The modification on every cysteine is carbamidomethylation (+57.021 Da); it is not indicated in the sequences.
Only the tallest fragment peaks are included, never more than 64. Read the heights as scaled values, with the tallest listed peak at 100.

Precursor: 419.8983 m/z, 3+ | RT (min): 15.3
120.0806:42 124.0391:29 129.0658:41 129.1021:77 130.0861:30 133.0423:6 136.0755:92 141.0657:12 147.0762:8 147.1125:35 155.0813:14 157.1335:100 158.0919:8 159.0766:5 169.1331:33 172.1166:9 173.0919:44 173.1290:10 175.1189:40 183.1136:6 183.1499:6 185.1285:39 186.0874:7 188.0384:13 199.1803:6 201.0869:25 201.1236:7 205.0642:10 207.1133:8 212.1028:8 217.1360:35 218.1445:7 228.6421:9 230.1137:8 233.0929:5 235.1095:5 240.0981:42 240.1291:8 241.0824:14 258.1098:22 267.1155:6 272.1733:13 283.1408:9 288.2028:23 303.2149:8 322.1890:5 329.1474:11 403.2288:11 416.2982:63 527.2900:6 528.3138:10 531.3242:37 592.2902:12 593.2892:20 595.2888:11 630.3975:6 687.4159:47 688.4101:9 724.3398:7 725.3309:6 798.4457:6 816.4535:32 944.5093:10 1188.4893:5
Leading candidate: LAEQEGVDIRK [confident]
PTMs: none
Elemental formula: C53H92N16O19
Intensity explained: 39%
Cleavages seen: 9 of 10
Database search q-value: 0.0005
Interpreted peaks: 129.1021 -> y1-H2O; 130.0861 -> y1-NH3; 147.1125 -> y1; 157.1335 -> a2; 185.1285 -> b2; 303.2149 -> y2; 329.1474 -> AEQ internal; 416.2982 -> y3; 531.3242 -> y4; 630.3975 -> y5; 687.4159 -> y6; 798.4457 -> y7-H2O; 816.4535 -> y7; 944.5093 -> y8

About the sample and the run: The protease here was trypsin. Setup: Q Exactive HF, HCD.